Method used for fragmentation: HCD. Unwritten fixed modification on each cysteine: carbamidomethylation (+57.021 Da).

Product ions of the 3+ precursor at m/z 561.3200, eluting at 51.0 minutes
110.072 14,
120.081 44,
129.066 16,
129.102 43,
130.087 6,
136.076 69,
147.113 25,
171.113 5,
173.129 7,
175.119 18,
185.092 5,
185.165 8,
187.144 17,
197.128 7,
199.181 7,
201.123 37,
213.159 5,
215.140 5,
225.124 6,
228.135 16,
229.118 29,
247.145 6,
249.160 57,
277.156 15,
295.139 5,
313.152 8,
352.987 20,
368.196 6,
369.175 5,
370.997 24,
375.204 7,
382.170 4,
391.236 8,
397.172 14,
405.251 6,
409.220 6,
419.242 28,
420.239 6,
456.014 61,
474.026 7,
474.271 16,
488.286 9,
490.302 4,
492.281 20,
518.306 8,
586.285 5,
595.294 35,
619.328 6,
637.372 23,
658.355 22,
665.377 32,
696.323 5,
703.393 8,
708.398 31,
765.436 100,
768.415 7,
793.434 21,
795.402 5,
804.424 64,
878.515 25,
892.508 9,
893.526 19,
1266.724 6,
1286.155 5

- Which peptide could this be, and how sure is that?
  KLYSPSQIGAFVLMK 90%

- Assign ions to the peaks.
  147.113 [y_1] | 391.236 [y_3] | 490.302 [y_4] | 637.372 [y_5] | 765.436 [y_7] | 878.515 [y_8] | 405.251 [b_3] | 492.281 [b_4] | 804.424 [b_7] | 768.415 [b_14++] | 129.102 [y_1-H2O] | 130.087 [y_1-NH3] | 474.271 [b_4-H2O] | 658.355 [b_6-H2O] | 129.066 [int(GA)] | 171.113 [int(IG)] | 185.092 [int(SP)] | 185.165 [int(VL-CO)] | 213.159 [int(VL)] | 247.145 [int(FV)] | 249.160 [int(LY-CO)] | 277.156 [int(LY)] | 295.139 [int(PSQ-H2O)] | 313.152 [int(PSQ)] | 375.204 [int(GAFV)] | 120.081 [immonium F] | 136.076 [immonium Y]

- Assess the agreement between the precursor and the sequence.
  The computed m/z is 561.3164; the error is therefore +6.5 ppm.

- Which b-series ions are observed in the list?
  b3, b4, b7 and b14.